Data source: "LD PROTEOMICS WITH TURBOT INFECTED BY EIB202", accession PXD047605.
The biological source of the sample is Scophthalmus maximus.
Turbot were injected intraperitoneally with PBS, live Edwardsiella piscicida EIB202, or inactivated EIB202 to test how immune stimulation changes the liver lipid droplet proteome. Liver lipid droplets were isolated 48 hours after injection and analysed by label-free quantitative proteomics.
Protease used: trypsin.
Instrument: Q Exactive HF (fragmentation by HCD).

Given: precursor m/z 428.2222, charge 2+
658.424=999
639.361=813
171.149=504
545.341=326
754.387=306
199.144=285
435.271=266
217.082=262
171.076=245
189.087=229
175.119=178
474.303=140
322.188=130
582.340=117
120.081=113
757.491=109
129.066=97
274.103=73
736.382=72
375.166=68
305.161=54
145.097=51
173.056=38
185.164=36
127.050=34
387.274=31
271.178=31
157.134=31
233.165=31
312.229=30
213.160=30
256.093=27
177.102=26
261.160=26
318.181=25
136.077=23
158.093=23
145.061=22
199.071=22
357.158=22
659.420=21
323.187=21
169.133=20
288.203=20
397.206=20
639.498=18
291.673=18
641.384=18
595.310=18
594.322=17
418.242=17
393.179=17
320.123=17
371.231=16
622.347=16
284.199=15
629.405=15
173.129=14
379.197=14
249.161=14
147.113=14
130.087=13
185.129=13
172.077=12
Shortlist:
  TDGFLFR - 99%
Modified residues: none; Precursor error: +1.4 ppm; Share of listed intensity explained: 45%; Backbone bonds with an ion: 6 of 6; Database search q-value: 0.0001; Observed mass: 854.430 Da; Order not shown by the fragments: none
What each peak is:
658.424=999 (?)
639.361=813 (y5)
171.149=504 (?)
545.341=326 (?)
754.387=306 (y6)
199.144=285 (?)
435.271=266 (y3)
217.082=262 (b2)
171.076=245 (?)
189.087=229 (a2)
175.119=178 (y1)
474.303=140 (?)
322.188=130 (y2)
582.340=117 (y4)
120.081=113 (immonium F)
757.491=109 (?)
129.066=97 (?)
274.103=73 (b3)
736.382=72 (y6-H2O)
375.166=68 (?)
305.161=54 (y2-NH3)
145.097=51 (?)
173.056=38 (internal DG)
185.164=36 (?)
127.050=34 (?)
387.274=31 (?)
271.178=31 (?)
157.134=31 (?)
233.165=31 (internal FL-CO)
312.229=30 (?)
213.160=30 (?)
256.093=27 (b3-H2O)
177.102=26 (?)
261.160=26 (internal FL)
318.181=25 (internal GFL)
136.077=23 (?)
158.093=23 (y1-NH3)
145.061=22 (internal DG-CO)
199.071=22 (b2-H2O)
357.158=22 (?)
659.420=21 (?)
323.187=21 (?)
169.133=20 (?)
288.203=20 (?)
397.206=20 (?)
639.498=18 (?)
291.673=18 (y4++)
641.384=18 (?)
595.310=18 (?)
594.322=17 (?)
418.242=17 (y3-NH3)
393.179=17 (?)
320.123=17 (internal DGF)
371.231=16 (?)
622.347=16 (?)
284.199=15 (?)
629.405=15 (?)
173.129=14 (?)
379.197=14 (?)
249.161=14 (?)
147.113=14 (?)
130.087=13 (?)
185.129=13 (?)
172.077=12 (?)
Apparently also in the isolation window: VVLASVLR, charge 2, m/z 428.78; its peaks: 199.144 (b2), 288.203 (y2), 312.229 (b3), 387.274 (y3), 474.303 (y4), 545.341 (y5), 658.424 (y6), 757.491 (y7)